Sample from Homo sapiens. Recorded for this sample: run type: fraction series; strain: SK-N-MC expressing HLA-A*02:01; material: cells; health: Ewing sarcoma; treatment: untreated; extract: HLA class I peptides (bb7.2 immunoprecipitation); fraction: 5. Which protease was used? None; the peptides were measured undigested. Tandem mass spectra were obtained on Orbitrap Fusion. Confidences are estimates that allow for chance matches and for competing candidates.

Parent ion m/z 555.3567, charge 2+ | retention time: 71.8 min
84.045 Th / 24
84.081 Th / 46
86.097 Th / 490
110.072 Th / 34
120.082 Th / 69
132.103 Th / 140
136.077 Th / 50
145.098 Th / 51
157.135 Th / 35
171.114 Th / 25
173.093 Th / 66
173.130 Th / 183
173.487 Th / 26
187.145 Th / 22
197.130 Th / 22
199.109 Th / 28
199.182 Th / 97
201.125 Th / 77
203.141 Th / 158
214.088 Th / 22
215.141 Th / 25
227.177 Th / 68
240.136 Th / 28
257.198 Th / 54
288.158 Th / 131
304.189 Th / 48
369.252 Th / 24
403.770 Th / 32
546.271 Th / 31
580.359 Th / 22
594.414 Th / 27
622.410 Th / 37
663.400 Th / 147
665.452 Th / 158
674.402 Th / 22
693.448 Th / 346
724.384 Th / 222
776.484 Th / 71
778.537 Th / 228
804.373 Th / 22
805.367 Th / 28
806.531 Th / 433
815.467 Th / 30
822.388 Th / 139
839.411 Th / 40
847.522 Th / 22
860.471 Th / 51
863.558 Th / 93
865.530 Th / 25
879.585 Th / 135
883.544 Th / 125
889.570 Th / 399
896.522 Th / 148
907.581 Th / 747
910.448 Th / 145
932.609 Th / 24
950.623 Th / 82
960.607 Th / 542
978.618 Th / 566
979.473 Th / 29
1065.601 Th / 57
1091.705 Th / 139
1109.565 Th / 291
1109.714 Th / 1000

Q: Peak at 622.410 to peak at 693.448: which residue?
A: Observed difference: 71.038. Matching residue: alanine (A). Residue mass: 71.037.

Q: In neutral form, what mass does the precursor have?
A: The expression (m/z − 1.00728) × 2 evaluates to 1108.699 Da.

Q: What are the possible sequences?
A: {"LLARPAALTAL": "99%"}

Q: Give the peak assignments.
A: 86.097 is L/I immonium, 132.103 is y1, 145.098 is int. TA-CO, 173.093 is int. TA, 187.145 is int. LT-CO, 197.130 is int. LT-H2O, 199.182 is a2, 203.141 is y2, 215.141 is int. LT, 227.177 is b2, 240.136 is int. PAA, 304.189 is y3, 403.770 is b8^2+, 594.414 is a6, 622.410 is b6, 665.452 is a7, 693.448 is b7, 778.537 is a8, 806.531 is b8, 865.530 is y9-H2O, 879.585 is a9, 883.544 is y9, 889.570 is b9-H2O, 907.581 is b9, 950.623 is a10, 960.607 is b10-H2O, 978.618 is b10, 1109.714 is p

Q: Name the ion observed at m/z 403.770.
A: The annotation at m/z 403.770 is b8^2+, which stands for the first 8 residues (LLARPAAL), charge 2+.